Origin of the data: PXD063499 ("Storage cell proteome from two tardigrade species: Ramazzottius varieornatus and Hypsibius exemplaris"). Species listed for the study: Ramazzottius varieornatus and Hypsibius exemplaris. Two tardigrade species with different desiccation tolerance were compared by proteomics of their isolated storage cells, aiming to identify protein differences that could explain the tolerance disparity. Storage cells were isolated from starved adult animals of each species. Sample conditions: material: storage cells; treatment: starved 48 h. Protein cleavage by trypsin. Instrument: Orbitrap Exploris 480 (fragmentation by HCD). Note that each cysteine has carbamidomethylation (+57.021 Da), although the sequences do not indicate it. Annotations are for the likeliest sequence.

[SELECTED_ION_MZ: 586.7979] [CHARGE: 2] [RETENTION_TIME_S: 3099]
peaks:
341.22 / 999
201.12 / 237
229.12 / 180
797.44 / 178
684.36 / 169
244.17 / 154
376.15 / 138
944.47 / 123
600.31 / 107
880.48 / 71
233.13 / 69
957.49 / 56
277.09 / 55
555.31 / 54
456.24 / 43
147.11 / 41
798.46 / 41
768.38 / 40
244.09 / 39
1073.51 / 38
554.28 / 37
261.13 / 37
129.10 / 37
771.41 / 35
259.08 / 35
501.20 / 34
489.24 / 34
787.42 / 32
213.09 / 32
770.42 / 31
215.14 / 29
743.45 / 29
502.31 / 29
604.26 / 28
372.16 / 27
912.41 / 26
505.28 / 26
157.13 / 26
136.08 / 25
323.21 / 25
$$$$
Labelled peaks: y1 +K (147.11); y2 +P (244.17); y3 +P (341.22); y4 +D (456.24); y5 +V (555.31); y6 +E (684.36); y7 +I (797.44); y8 +M(+15.99) (944.47); y9 +E (1073.51); b2 +VE (229.12); b3 +M(+15.99) (376.15); b4 +I (489.24); y1-H2O (129.10); y3-H2O (323.21); y8-CH4SO (880.48); b5-CH4SO (554.28); b7-CH4SO (768.38); a2 (201.12); int. DP (213.09); int. M(+15.99)I-CO (233.13); int. EM(+15.99)-H2O (259.08); int. M(+15.99)I (261.13); int. EM(+15.99) (277.09)
Proposed peptide: VEM(+15.99)IEVDPPK
Confidence: 99%
Alternative assignments: nothing close
Modified residues: oxidation on M3; Monoisotopic mass: 1171.5795 Da; Matched intensity: 82%; Bond coverage: 9 of 9; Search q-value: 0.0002; Protein's organism: Ramazzottius varieornatus; Precursor neutral mass: 1171.581 Da; Order not shown by the fragments: none